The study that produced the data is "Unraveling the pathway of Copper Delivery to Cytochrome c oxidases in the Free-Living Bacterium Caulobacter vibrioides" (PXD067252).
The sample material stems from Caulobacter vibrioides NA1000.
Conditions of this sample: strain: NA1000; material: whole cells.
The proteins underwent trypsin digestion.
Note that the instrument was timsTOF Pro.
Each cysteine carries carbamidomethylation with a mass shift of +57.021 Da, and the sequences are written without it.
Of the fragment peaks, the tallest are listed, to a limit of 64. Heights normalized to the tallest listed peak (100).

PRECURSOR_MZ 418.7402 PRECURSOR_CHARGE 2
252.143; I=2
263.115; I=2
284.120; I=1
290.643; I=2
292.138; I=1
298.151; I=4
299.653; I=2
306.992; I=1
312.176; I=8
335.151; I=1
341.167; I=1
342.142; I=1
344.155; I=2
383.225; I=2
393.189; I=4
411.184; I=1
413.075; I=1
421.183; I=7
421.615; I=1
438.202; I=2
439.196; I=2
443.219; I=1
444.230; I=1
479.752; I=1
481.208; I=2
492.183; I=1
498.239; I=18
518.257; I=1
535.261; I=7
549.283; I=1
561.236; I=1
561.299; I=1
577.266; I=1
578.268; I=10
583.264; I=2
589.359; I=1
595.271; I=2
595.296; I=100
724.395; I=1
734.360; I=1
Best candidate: IKPGEHR (favoured)
Fragment annotation: 595.296 y5, 498.239 y4, 578.268 y5-NH3, 312.176 y2, 421.183 internal PGEH, 298.151 y5^2+, 481.208 y4-NH3